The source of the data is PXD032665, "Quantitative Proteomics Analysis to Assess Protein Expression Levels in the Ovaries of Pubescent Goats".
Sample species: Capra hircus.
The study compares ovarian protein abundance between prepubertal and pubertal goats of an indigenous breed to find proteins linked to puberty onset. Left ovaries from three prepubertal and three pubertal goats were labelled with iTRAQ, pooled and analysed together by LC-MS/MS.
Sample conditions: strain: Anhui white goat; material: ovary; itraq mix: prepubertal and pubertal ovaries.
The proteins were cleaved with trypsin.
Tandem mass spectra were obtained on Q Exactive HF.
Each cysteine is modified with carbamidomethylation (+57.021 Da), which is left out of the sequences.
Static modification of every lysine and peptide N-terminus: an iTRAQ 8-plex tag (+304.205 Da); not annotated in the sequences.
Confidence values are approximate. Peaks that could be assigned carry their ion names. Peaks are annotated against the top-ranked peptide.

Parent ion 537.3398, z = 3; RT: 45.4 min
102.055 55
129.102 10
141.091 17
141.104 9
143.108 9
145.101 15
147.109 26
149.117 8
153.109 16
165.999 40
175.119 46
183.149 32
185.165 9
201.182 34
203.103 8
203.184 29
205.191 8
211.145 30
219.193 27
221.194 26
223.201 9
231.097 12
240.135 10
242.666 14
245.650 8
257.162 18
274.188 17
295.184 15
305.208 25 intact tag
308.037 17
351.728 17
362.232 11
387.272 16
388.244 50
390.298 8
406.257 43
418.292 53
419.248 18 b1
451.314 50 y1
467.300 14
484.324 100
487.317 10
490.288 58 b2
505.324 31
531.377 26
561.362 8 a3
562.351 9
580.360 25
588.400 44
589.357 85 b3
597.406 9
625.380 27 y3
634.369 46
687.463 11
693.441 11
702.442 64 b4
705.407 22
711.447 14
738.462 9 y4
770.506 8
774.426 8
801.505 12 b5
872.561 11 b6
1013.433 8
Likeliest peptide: NAVIVALSSK
Confidence in the match: 99%
PTMs: only the fixed ones; Precursor error: -3.0 ppm; Bonds covered: 8 of 9; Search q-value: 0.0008; Observed mass: 1608.998 Da